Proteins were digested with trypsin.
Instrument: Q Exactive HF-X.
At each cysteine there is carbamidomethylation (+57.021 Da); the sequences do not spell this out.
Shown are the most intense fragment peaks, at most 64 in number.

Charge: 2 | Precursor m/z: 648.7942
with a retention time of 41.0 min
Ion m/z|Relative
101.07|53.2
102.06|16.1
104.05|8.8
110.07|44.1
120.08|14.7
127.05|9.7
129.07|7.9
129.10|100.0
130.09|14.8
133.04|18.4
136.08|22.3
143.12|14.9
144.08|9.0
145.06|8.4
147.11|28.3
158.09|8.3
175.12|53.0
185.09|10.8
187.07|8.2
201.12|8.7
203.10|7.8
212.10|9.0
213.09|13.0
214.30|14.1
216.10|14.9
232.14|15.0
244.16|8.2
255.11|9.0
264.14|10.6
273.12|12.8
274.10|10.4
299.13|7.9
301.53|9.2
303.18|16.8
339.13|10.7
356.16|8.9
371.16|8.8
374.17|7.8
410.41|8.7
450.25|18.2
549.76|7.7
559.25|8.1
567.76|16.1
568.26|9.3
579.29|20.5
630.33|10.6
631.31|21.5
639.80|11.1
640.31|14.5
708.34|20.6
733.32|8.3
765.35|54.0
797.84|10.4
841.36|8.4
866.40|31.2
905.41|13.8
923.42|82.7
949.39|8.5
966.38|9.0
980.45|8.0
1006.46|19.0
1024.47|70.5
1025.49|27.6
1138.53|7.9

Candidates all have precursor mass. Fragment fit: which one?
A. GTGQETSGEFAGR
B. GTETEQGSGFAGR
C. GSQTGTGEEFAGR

C - GSQTGTGEEFAGR. Compare the matched b and y ions: 7 for A, 5 for B and 13 for C.

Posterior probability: 99%
Fragment matches:
| m/z | ion |
|---|---|
| 923.42 | y9 |
| 1024.47 | y10 |
| 765.35 | y7 |
| 101.07 | immonium Q |
| 175.12 | y1 |
| 866.40 | y8 |
| 708.34 | y6 |
| 579.29 | y5 |
| 1006.46 | y10-H2O |
| 450.25 | y4 |
| 303.18 | y3 |
| 567.76 | y11-H2O^2+ |
| 102.06 | immonium E |
| 232.14 | y2 |
| 216.10 | internal SQ |
| 120.08 | immonium F |
| 905.41 | y9-H2O |
| 273.12 | b3 |
| 127.05 | b2-H2O |
| 568.26 | y11-NH3^2+ |
| 255.11 | b3-H2O |
| 356.16 | b4-H2O |
| 145.06 | b2 |
| 158.09 | y1-NH3 |
| 187.07 | internal GE |
| 129.07 | internal AG |
| 374.17 | b4 |